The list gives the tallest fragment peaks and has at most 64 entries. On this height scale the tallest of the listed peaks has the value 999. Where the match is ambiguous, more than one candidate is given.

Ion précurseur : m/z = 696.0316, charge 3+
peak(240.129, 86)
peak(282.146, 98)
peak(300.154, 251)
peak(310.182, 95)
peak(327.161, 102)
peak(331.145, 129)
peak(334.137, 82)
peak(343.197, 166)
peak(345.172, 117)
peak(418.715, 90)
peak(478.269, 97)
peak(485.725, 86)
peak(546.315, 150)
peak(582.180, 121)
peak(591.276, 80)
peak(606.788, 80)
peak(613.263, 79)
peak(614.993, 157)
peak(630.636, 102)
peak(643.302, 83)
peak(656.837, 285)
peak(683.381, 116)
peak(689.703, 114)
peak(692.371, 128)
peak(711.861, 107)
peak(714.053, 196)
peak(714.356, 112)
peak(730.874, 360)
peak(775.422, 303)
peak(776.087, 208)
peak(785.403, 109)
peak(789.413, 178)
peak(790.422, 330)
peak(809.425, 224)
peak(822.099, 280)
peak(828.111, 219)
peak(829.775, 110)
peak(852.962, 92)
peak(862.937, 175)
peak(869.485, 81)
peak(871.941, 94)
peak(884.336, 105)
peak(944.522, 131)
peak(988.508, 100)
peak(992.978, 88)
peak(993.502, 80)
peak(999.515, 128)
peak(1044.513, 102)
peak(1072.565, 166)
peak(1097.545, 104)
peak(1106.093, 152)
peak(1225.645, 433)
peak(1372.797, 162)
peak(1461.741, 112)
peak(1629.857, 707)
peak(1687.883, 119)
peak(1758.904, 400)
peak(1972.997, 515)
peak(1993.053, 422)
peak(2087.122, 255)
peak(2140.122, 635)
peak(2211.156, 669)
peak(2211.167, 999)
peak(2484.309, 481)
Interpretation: LDVEGLFSNIESVHQISAK
Confidence: strong, 90%
Modifications: none
Explained intensity: 23%
Cleavages seen: 8 of 18
From protein: Rho guanine nucleotide exchange factor 38 (Arhgef38, Q80VK6)
Residues: 132-150
Precursor neutral mass: 2085.073 Da
Ion assignments:
546.315 → y5
683.381 → y6
869.485 → y8
1225.645 → y11
656.837 → y12++
1629.857 → y15
1758.904 → y16
1972.997 → y18
282.146 → internal EGL-H2O
300.154 → internal EGL

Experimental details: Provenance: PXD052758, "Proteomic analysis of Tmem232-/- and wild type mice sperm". organism=Mus musculus. The sample: material: sperm from caudal epididymis; time: 8 weeks old; multiplexed genotypes: Tmem232 knockout and wild type. Digestion enzyme: trypsin. Analysis was carried out on timsTOF Pro. Where isotope peaks gave a fragment's charge, it was converted to its singly charged m/z.